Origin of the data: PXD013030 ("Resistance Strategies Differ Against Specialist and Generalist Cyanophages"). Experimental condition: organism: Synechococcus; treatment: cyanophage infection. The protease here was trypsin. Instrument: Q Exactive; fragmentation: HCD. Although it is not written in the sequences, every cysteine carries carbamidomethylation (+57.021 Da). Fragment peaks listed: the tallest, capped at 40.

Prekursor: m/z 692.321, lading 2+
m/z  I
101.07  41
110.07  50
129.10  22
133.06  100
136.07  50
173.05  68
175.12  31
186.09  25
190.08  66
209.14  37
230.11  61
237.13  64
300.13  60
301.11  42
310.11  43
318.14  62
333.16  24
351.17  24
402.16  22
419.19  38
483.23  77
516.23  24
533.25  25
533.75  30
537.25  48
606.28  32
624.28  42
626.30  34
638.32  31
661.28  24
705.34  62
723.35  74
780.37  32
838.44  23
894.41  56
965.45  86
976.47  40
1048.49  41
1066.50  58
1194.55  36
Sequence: HVNWSVGNATQGN, very strong
Explained intensity: 84%
Cleavages seen: 11 of 12
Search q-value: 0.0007
Peptide ends: one end was not made by the enzyme
Order not shown by the fragments: H1-V2
Ions assigned:
133.06: y1
190.08: y2
318.14: y3
419.19: y4
661.28: y7
237.13: b2
351.17: b3
537.25: b4
624.28: b5
723.35: b6
780.37: b7
894.41: b8
965.45: b9
483.23: b9++
1066.50: b10
533.75: b10++
1194.55: b11
626.30: b12++
173.05: y2-NH3
300.13: y3-H2O
301.11: y3-NH3
402.16: y4-NH3
333.16: b3-H2O
606.28: b5-H2O
705.34: b6-H2O
1048.49: b10-H2O
209.14: a2
186.09: internal-NA
230.11: internal-TQ
101.07: immonium Q
110.07: immonium H